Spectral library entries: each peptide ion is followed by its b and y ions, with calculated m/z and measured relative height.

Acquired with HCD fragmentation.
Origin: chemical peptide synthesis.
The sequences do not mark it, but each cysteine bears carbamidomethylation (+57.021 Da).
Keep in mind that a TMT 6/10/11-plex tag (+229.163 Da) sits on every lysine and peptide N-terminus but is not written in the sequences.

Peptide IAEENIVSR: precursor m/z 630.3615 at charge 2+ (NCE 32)
175.119	360	y(1)
262.151	70	y(2)
343.254	360	b(1)
361.219	50	y(3)
414.291	130	b(2)
474.303	50	y(4)
543.334	260	b(3)
588.346	260	y(5)
672.377	320	b(4)
717.389	300	y(6)
786.419	949	b(5)
846.432	180	y(7)
899.504	639	b(6)
917.469	999	y(8)
998.572	310	b(7)
1085.604	260	b(8)

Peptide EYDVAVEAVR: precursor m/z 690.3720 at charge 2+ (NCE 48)
175.119	739	y(1)
274.187	60	y(2)
345.224	230	y(3)
359.213	310	b(1)
474.267	40	y(4)
522.276	110	b(2)
573.336	20	y(5)
637.303	999	b(3)
644.373	30	y(6)
736.371	420	b(4)
743.441	210	y(7)
807.409	430	b(5)
858.468	30	y(8)
906.477	70	b(6)
1021.531	30	y(9)
1035.520	30	b(7)

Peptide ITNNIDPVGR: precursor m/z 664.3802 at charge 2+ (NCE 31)
175.119	40	y(1)
232.140	10	y(2)
343.254	80	b(1)
428.262	999	y(4)
444.302	20	b(2)
543.289	10	y(5)
558.345	30	b(3)
656.373	20	y(6)
672.388	80	b(4)
770.416	10	y(7)
785.472	50	b(5)
884.458	30	y(8)
900.499	969	b(6)
985.506	110	y(9)
1096.620	20	b(8)
1153.641	20	b(9)